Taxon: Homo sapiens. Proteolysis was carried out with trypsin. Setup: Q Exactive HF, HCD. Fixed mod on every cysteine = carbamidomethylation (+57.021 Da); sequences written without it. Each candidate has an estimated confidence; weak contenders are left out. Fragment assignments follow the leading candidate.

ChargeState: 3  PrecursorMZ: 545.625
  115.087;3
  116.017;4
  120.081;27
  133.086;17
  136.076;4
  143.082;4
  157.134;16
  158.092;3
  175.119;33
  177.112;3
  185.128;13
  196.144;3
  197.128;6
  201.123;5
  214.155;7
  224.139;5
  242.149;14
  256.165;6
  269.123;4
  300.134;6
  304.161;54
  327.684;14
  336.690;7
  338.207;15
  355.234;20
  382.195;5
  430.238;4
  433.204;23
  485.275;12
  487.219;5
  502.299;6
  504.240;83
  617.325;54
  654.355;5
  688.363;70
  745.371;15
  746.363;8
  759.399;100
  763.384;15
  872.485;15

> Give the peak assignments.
{"175.119": "y1+ +R", "304.161": "y2+ +E", "433.204": "y3+ +E", "504.240": "y4+ +A", "617.325": "y5+ +L", "688.363": "y6+ +A", "759.399": "y7+ +A", "872.485": "y8+ +L", "242.149": "b2+ +QL", "355.234": "b3+ +I", "502.299": "b4+ +F", "763.384": "b6+ +CT", "158.092": "y1-NH3+", "487.219": "y4-NH3+", "224.139": "b2-H2O+", "338.207": "b3-NH3+", "485.275": "b4-NH3+", "745.371": "b6-H2O+", "214.155": "a2+", "115.087": "int. AA-CO", "143.082": "int. AA", "157.134": "int. LA-CO", "185.128": "int. LA", "256.165": "int. LAA", "120.081": "immonium F"}

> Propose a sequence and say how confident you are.
#1 QLIFCTLAALAEER	high, 99%

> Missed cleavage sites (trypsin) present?
Missed sites: 0.

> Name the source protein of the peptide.
tRNA (guanine(27)-N(2))-dimethyltransferase (TRMT1L, Q7Z2T5), residues 261 to 274.

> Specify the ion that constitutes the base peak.
Peak at m/z 759.399, assigned y7+: the last 7 residues (AALAEER), charge 1+.